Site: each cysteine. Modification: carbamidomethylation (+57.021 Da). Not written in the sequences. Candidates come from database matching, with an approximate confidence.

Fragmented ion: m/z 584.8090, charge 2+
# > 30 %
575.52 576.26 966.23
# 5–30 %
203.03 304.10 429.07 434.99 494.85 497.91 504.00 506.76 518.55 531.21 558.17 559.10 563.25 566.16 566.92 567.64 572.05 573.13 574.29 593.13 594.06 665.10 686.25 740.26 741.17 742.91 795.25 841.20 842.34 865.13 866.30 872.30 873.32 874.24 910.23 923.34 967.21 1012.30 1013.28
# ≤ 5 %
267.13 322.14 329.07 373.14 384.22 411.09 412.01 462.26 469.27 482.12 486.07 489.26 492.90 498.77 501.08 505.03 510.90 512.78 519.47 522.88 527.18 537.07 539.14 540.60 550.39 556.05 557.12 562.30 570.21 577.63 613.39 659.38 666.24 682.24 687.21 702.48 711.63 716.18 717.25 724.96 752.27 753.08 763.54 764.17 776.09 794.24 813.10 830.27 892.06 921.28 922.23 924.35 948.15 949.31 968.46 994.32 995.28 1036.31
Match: GVGNTFGTLFR, probability 0.99
Modifications: none | Calculated monoisotopic mass: 1167.6037 Da | Error: -0.2 ppm | Taxon: Ceratopteris richardii | Order taken from the database: G1-V2, G3-N4, G7-R11
Peak labels: b5-H2O (411.09) | b5 (429.07) | y9++ (506.76) | b6-H2O (558.17) | parent-H2O++ (575.52) | y5 (593.13) | y5 M+1 (594.06) | b8-H2O (716.18) | y6 (740.26) | y6 M+1 (741.17) | b9-NH3 (830.27) | y7 (841.20) | y7 M+1 (842.34) | y9-NH3 (995.28) | y9 (1012.30) | y9 M+1 (1013.28)

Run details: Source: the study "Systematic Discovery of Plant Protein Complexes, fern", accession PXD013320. Sample source (organism): Ceratopteris richardii. Recorded for this sample: run type: fraction series; material: frond extract; extract: native extract, size exclusion chromatography. For digestion, trypsin was used. Recorded on Orbitrap Fusion. Fragment masses are of low resolution, good to about 0.5 m/z.